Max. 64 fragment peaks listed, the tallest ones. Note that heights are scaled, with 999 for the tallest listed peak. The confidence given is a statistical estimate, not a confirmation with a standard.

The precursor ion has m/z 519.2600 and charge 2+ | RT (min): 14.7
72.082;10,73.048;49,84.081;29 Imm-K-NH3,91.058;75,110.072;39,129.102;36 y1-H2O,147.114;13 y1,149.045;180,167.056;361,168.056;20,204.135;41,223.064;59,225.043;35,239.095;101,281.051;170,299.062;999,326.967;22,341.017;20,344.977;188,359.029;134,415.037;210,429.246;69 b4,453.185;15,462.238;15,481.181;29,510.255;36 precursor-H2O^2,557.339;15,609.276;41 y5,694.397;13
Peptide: KKGDDCLMK - 90%
Formula: C42H76N12O14S2
Mass error: +0.9 ppm
Matched intensity: 7%
Bonds covered: 2 of 8
Source protein: Serine/threonine-protein kinase H1 (Pskh1, Q91YA2)
Location: 247-255
Order taken from the database: K1-D4, D5-M8

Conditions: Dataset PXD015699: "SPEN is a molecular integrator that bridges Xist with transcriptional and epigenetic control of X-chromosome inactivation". Sample from Mus musculus. Sample conditions: material: nuclear extract; extract: GFP-trap immunoprecipitate. Digestion: trypsin. Spectra were acquired by HCD fragmentation; the instrument was Q Exactive HF-X.